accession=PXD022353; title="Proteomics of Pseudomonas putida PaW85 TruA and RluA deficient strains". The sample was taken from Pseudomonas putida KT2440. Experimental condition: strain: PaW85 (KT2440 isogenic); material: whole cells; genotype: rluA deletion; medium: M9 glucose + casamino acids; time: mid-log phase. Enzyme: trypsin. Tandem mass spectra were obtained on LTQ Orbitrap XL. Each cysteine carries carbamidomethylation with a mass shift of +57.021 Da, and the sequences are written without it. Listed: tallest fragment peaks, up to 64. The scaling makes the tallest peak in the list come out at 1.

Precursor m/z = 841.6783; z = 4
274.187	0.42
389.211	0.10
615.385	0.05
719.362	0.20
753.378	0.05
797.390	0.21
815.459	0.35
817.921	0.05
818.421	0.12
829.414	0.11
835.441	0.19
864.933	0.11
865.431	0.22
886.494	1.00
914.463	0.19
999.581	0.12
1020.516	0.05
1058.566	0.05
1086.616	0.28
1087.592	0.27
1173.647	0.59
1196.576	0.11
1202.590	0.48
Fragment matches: 1202.590 -> y11, 829.414 -> y15 2+, 864.933 -> y16 2+, 914.463 -> y17 2+, 797.390 -> b7, 1196.576 -> b10, 719.362 -> b12 2+, 818.421 -> b14 2+, 865.431 -> y16 2+ M+1
Top candidate: ALYTQGYRQDLQVVAINDLGDSTM[+15.9949]NAHLLK (0.60); or anything else (0.40)
Neutral mass: 3362.684 Da